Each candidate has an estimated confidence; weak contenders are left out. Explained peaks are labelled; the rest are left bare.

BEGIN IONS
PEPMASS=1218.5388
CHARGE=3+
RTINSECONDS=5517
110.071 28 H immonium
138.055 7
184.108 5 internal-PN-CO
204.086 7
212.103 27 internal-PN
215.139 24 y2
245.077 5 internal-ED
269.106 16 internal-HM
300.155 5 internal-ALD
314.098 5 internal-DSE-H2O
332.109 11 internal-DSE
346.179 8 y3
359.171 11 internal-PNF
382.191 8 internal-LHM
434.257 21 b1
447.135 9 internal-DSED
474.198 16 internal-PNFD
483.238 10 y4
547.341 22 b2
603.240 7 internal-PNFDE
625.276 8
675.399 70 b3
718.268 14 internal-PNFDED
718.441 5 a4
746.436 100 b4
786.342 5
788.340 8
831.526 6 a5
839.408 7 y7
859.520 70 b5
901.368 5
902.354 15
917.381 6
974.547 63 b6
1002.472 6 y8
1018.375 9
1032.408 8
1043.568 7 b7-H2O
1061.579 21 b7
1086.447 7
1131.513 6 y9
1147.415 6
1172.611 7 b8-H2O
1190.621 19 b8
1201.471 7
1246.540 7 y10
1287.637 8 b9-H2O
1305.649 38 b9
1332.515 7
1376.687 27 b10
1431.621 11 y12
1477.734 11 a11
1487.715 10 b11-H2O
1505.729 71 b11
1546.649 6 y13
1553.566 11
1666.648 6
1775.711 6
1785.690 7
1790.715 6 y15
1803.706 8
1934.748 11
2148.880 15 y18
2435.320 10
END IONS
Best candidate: [TMTpro]-ELQALDSEDAEPNFDEDGQDEYNELHMPV
Assignment confidence: very strong
Runners-up: none
Modifications: a TMTpro tag on the N-terminus
Precursor error: -0.4 ppm
Intensity explained: 84%
Bonds covered: 21 of 28
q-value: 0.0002

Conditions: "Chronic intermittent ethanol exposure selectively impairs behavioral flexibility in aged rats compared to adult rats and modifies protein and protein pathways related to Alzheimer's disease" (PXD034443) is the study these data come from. This one is from Rattus norvegicus. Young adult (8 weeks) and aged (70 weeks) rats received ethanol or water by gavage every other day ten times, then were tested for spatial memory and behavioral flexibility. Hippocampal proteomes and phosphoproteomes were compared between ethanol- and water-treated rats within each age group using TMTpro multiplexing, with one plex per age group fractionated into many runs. The protein sample was treated with trypsin for digestion. MS instrument: Q Exactive HF.